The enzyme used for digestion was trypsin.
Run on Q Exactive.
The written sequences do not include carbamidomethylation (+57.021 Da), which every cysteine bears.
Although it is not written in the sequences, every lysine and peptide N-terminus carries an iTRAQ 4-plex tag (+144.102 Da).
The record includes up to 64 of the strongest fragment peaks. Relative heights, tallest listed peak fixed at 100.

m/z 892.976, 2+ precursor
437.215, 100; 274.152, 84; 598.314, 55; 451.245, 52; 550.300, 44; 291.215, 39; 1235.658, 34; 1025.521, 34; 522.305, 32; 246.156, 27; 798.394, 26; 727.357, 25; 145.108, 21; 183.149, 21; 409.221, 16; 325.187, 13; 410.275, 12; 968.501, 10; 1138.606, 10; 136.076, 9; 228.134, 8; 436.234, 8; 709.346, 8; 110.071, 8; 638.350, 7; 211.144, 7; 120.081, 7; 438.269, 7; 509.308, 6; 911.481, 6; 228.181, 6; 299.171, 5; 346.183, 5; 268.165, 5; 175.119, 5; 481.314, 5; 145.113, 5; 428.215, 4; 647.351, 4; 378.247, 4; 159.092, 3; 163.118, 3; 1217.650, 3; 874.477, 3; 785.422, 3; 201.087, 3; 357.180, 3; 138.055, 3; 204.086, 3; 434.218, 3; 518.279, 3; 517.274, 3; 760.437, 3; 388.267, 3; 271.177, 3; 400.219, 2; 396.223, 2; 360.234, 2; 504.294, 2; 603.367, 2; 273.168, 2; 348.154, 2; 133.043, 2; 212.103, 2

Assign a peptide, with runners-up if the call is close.
EYLPIGGLAEFCK
Confidence in the match: 0.99

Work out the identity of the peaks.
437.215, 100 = b2; 274.152, 84 = b1; 598.314, 55 = y3; 451.245, 52 = y2; 550.300, 44 = b3; 291.215, 39 = y1; 1235.658, 34 = y10; 1025.521, 34 = y8; 522.305, 32 = a3; 246.156, 27 = a1; 798.394, 26 = y5; 727.357, 25 = y4; 145.108, 21 = intact tag; 183.149, 21 = int LP-CO; 409.221, 16 = a2; 325.187, 13 = int PIGG; 410.275, 12 = n/a; 968.501, 10 = y7; 1138.606, 10 = y9; 136.076, 9 = Imm-Y; 228.134, 8 = int IGG; 436.234, 8 = n/a; 709.346, 8 = y4-H2O; 110.071, 8 = n/a; 638.350, 7 = n/a; 211.144, 7 = int LP; 120.081, 7 = Imm-F; 438.269, 7 = int PIGGL; 509.308, 6 = int PIGGLA; 911.481, 6 = y6; 228.181, 6 = n/a; 299.171, 5 = int GGLA; 346.183, 5 = n/a; 268.165, 5 = int PIG; 175.119, 5 = n/a; 481.314, 5 = n/a; 145.113, 5 = n/a; 428.215, 4 = n/a; 647.351, 4 = b4; 378.247, 4 = n/a; 159.092, 3 = n/a; 163.118, 3 = n/a; 1217.650, 3 = y10-H2O; 874.477, 3 = b7; 785.422, 3 = n/a; 201.087, 3 = int AE; 357.180, 3 = n/a; 138.055, 3 = n/a; 204.086, 3 = n/a; 434.218, 3 = y2-NH3; 518.279, 3 = n/a; 517.274, 3 = n/a; 760.437, 3 = b5; 388.267, 3 = n/a; 271.177, 3 = n/a; 400.219, 2 = n/a; 396.223, 2 = n/a; 360.234, 2 = n/a; 504.294, 2 = n/a; 603.367, 2 = n/a; 273.168, 2 = n/a; 348.154, 2 = int AEF; 133.043, 2 = Imm-C(cam); 212.103, 2 = n/a

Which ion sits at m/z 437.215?
That peak, m/z 437.215, is b2: the first 2 residues (EY), charge 1+.

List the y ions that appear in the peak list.
y1, y2, y3, y4, y5, y6, y7, y8, y9 and y10.

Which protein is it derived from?
Aspartate aminotransferase, mitochondrial (Got2, P05202), residues 95 to 107.

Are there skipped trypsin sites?
None were missed.